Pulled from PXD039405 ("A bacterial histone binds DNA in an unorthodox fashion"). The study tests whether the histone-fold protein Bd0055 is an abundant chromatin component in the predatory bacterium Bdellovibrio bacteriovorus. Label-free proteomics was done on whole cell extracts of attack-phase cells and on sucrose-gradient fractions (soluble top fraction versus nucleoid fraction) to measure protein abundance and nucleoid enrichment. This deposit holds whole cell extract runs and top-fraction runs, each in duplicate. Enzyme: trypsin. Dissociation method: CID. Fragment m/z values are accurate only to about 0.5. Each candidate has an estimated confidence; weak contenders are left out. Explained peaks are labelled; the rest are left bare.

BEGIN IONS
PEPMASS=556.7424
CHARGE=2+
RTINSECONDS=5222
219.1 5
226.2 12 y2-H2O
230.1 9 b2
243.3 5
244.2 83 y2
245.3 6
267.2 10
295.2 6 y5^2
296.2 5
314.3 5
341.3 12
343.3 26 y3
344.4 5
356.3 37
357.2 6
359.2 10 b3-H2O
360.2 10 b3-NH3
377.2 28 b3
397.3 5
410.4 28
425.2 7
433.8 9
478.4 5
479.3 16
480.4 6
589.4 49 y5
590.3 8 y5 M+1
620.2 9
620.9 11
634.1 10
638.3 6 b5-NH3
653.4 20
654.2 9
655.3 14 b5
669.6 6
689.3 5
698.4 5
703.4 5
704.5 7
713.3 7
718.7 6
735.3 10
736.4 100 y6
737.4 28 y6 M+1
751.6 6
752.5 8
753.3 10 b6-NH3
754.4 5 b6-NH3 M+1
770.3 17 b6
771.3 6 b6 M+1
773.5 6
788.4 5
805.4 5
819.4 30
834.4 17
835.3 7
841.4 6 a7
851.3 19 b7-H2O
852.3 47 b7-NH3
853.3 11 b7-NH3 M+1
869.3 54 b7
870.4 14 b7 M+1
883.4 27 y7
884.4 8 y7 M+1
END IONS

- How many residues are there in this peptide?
  9 residues in total.

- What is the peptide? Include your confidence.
  DNM[Oxidation]FMDVPK (prob. 99%)

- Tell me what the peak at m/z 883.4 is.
  The identity of the m/z 883.4 peak is y7: the last 7 residues (MFMDVPK), charge 1+.